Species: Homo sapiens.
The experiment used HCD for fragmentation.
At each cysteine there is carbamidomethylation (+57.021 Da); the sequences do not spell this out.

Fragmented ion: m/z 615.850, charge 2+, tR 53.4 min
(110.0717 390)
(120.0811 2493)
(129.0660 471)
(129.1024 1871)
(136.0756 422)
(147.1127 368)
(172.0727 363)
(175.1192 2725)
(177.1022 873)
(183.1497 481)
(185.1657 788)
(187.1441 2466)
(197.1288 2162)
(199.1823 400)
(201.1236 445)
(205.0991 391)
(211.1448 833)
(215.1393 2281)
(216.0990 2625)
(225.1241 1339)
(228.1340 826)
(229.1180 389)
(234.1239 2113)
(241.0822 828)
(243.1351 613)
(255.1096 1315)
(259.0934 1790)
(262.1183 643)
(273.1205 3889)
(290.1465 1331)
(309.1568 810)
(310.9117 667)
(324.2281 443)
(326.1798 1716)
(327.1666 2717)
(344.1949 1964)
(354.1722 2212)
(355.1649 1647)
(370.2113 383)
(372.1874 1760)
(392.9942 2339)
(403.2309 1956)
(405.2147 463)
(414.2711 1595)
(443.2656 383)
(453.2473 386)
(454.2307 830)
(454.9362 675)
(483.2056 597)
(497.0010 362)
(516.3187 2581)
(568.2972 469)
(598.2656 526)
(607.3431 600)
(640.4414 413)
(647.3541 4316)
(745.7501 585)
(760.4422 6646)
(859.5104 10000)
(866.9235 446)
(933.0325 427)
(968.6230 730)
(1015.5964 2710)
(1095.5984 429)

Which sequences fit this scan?
TNGVVLMLLDR (99%)

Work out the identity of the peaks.
172.0727 = int. NG; 175.1192 = y_1; 201.1236 = int. LD-CO; 216.0990 = b_2; 229.1180 = int. LD; 255.1096 = b_3-H2O; 273.1205 = b_3; 290.1465 = y_2; 344.1949 = a_4; 354.1722 = b_4-H2O; 355.1649 = b_4-NH3; 370.2113 = int. NGVV; 372.1874 = b_4; 403.2309 = y_3; 453.2473 = b_5-H2O; 454.2307 = b_5-NH3; 516.3187 = y_4; 607.3431 = parent-NH3^2+; 647.3541 = y_5; 760.4422 = y_6; 859.5104 = y_7; 1015.5964 = y_9

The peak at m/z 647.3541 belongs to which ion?
The ion at m/z 647.3541 is y_5, corresponding to the last 5 residues (MLLDR), charge 1+.

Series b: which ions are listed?
b2, b3 and b4.

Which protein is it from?
Trehalase (TREH, O43280), residues 539 to 549.